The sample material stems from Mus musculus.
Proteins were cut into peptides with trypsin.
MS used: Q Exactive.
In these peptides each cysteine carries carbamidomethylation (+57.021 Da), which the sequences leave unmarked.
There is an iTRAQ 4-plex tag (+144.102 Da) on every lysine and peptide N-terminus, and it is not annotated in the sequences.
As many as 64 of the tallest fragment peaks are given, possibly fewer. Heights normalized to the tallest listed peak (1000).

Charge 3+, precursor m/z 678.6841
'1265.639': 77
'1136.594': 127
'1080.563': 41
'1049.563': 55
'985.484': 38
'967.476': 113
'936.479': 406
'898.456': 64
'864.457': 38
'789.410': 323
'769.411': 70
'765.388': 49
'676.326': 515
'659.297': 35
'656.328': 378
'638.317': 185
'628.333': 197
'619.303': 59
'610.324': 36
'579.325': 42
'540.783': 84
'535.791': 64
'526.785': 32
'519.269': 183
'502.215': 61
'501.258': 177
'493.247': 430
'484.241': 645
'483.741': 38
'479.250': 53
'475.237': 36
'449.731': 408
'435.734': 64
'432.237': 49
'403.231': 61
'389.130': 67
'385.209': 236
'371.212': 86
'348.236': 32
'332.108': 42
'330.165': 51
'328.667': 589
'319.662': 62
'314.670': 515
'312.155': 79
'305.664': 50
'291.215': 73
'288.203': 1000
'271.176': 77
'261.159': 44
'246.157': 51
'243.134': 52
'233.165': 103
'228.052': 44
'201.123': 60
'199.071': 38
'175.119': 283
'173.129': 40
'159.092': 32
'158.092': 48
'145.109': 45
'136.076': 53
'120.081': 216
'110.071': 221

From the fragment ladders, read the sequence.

The precursor's neutral mass is 2033.030 Da, given m/z 678.6841 and charge 3+.

y ladder from the C-terminus, baseline water + proton = 19.018:
y1 175.119: +156.101 = R
y2 288.203: +113.084 = L/I
y3 403.231: +115.028 = D
y5 619.303: +216.072 = a mass that would fit D + T, or E + S
y6 676.326: +57.023 = G
y7 789.410: +113.084 = L/I
y8 936.479: +147.069 = F
y9 1049.563: +113.084 = L/I
y10 1136.594: +87.031 = S
y11 1265.639: +129.045 = E
Subtracting the last y ion from MH+: 768.40 = an open gap

b ladder from the N-terminus, baseline proton = 1.007:
b1 246.157: +245.150 = T with the terminal +144.10
b2 432.237: +186.080 = W
b3 519.269: +87.032 = S
b4 656.328: +137.059 = H
b5 769.411: +113.083 = L/I
b6 898.456: +129.045 = E
b7 985.484: +87.028 = S

So far the sequence reads TWSHLESLFLG[216.072]DLR, with masses in place of the unread parts. L is written for L/I.

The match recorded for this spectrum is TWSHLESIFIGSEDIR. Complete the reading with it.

216.072 Da is SE, whose residues add up to 216.075.
Its calculated mass is 2033.034 Da, and the precursor gives 2033.030.

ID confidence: 0.99
Matched peaks:
- 110.071: immonium H
- 120.081: immonium F
- 145.109: whole tag
- 158.092: y1-17
- 159.092: immonium W
- 173.129: int(SI-28)
- 175.119: y1
- 201.123: int(SI)
- 233.165: int(IF-28)
- 243.134: int(LE)
- 246.157: b1
- 261.159: int(IF)
- 271.176: y2-17
- 288.203: y2
- 312.155: int(LES-18)
- 319.662: b4-18^2+
- 328.667: b4^2+
- 330.165: int(LES)
- 332.108: int(SED)
- 385.209: b5^2+
- 389.130: int(GSED)
- 403.231: y3
- 432.237: b2
- 449.731: b6^2+
- 484.241: b7-18^2+
- 493.247: b7^2+
- 501.258: b3-18
- 519.269: b3
- 540.783: b8-18^2+
- 619.303: y5
- 628.333: a4
- 638.317: b4-18
- 656.328: b4
- 659.297: y6-17
- 676.326: y6
- 769.411: b5
- 789.410: y7
- 898.456: b6
- 936.479: y8
- 967.476: b7-18
- 985.484: b7
- 1049.563: y9
- 1080.563: b8-18
- 1136.594: y10
- 1265.639: y11